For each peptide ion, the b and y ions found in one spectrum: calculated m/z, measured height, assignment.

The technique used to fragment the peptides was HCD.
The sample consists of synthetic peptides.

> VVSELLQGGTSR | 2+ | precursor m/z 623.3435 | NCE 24
1047.543=1.000 (y10)
477.242=0.860 (y5)
605.300=0.860 (y6)
199.144=0.820 (b2)
718.384=0.740 (y7)
524.275=0.320 (y10++)
528.303=0.300 (b5)
831.468=0.290 (y8)
415.219=0.210 (b4)
641.387=0.180 (b6)
420.220=0.150 (y4)
286.176=0.140 (b3)
960.511=0.120 (y9)
769.445=0.100 (b7)
573.809=0.080 (y11++)
363.199=0.070 (y3)
262.151=0.060 (y2)
416.238=0.050 (y8++)
175.119=0.030 (y1)
826.467=0.030 (b8)
1146.611=0.030 (y11)
480.759=0.020 (y9++)

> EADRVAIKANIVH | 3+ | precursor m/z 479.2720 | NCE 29
156.077=1.000 (y1)
755.405=0.500 (b7)
553.309=0.390 (y5)
642.321=0.350 (b6)
255.145=0.180 (y2)
341.206=0.170 (y6++)
681.404=0.160 (y6)
618.365=0.150 (y11++)
482.272=0.110 (y4)
640.870=0.100 (b12++)
477.772=0.090 (b9++)
534.793=0.080 (b10++)
591.336=0.070 (b11++)
571.283=0.050 (b5)
653.883=0.050 (y12++)
883.500=0.050 (b8)
321.664=0.040 (b6++)
368.229=0.040 (y3)
397.748=0.040 (y7++)
433.266=0.030 (y8++)
472.215=0.030 (b4)
560.851=0.020 (y10++)
794.488=0.020 (y7)
954.537=0.020 (b9)
201.087=0.010 (b2)
286.145=0.010 (b5++)
442.253=0.010 (b8++)

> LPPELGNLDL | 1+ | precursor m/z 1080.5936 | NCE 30
967.509=1.000 (y9)
437.239=0.490 (b4)
870.457=0.340 (y8)
721.388=0.270 (b7)
211.144=0.220 (b2)
550.324=0.180 (b5)
949.499=0.160 (b9)
834.472=0.140 (b8)
607.345=0.080 (b6)
644.361=0.080 (y6)

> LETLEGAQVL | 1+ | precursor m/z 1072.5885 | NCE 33
344.182=1.000 (b3)
243.134=0.720 (b2)
714.367=0.180 (b7)
457.266=0.160 (b4)
586.308=0.130 (b5)
132.102=0.110 (y1)
842.425=0.090 (b8)
643.330=0.080 (b6)
359.229=0.050 (y3)
231.170=0.040 (y2)
941.494=0.030 (b9)
616.330=0.010 (y6)

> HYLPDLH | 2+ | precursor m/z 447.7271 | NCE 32
156.077=1.000 (y1)
301.130=0.520 (b2)
269.161=0.400 (y2)
481.241=0.340 (y4)
414.214=0.240 (b3)
626.293=0.180 (b5)
594.325=0.140 (y5)
384.188=0.050 (y3)
739.377=0.050 (b6)
757.388=0.050 (y6)

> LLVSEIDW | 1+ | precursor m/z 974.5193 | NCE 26
542.318=1.000 (b5)
770.429=0.490 (b7)
655.403=0.430 (b6)
227.175=0.370 (b2)
326.244=0.300 (b3)
649.283=0.170 (y5)
320.124=0.150 (y2)
413.276=0.120 (b4)
748.351=0.120 (y6)

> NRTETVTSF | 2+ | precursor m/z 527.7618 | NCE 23
802.405=1.000 (b7)
253.118=0.850 (y2)
701.358=0.840 (b6)
889.437=0.570 (b8)
166.086=0.540 (y1)
354.166=0.310 (y3)
401.706=0.200 (b7++)
602.289=0.100 (b5)
445.222=0.050 (b8++)
501.242=0.050 (b4)
351.182=0.040 (b6++)
271.151=0.020 (b2)
453.234=0.020 (y4)
554.282=0.020 (y5)

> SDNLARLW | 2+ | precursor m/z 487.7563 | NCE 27
545.319=1.000 (y4)
772.446=0.480 (y6)
658.404=0.320 (y5)
317.109=0.260 (b3)
203.066=0.250 (b2)
474.282=0.240 (y3)
205.097=0.170 (y1)
657.331=0.120 (b6)
770.416=0.120 (b7)
318.181=0.080 (y2)
430.193=0.070 (b4)
386.727=0.040 (y6++)
887.473=0.040 (y7)
329.169=0.020 (b6++)
501.230=0.020 (b5)
329.705=0.010 (y5++)

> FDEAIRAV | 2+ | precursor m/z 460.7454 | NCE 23
658.388=1.000 (y6)
263.103=0.650 (b2)
773.415=0.560 (y7)
529.346=0.510 (y5)
458.309=0.360 (y4)
345.224=0.230 (y3)
392.145=0.170 (b3)
463.182=0.120 (b4)
189.123=0.040 (y2)
402.206=0.040 (b7++)
732.367=0.040 (b6)
118.086=0.030 (y1)
366.687=0.030 (b6++)
803.405=0.030 (b7)
329.698=0.010 (y6++)
387.211=0.010 (y7++)
576.266=0.010 (b5)

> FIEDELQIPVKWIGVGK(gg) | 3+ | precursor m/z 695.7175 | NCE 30
1097.647=1.000 (y9)
261.160=0.820 (b2)
318.177=0.810 (y2)
912.998=0.350 (y15++)
474.267=0.300 (y4)
549.327=0.200 (y9++)
1210.731=0.130 (y10)
417.246=0.110 (y3)
587.351=0.110 (y5)
773.430=0.100 (y6)
848.475=0.100 (y14++)
901.525=0.100 (y7)
634.272=0.070 (b5)
747.356=0.070 (b6)
390.202=0.060 (b3)
505.229=0.060 (b4)
875.415=0.060 (b7)
969.538=0.060 (y16++)
605.869=0.050 (y10++)
884.488=0.050 (b15++)
988.499=0.050 (b8)
726.440=0.040 (y12++)
790.962=0.040 (y13++)
1338.789=0.040 (y11)
1000.594=0.030 (y8)
669.898=0.020 (y11++)

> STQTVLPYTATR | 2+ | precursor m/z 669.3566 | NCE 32
708.367=1.000 (y6)
821.452=0.860 (y7)
1021.568=0.330 (y9)
920.520=0.270 (y8)
418.193=0.100 (b4)
189.087=0.050 (b2)
317.146=0.050 (b3)
354.687=0.050 (y6++)
1149.626=0.050 (y10)
175.119=0.040 (y1)
448.251=0.030 (y4)
517.262=0.030 (b5)
611.315=0.030 (y5)
347.204=0.020 (y3)
630.346=0.020 (b6)
276.167=0.010 (y2)
411.229=0.010 (y7++)

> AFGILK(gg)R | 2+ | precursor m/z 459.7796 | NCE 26
700.446=1.000 (y5)
530.341=0.410 (y3)
219.113=0.180 (b2)
424.261=0.150 (y6++)
276.134=0.140 (b3)
643.425=0.110 (y4)
417.257=0.100 (y2)
175.119=0.040 (y1)
350.727=0.040 (y5++)
389.218=0.030 (b4)
847.515=0.030 (y6)
322.216=0.020 (y4++)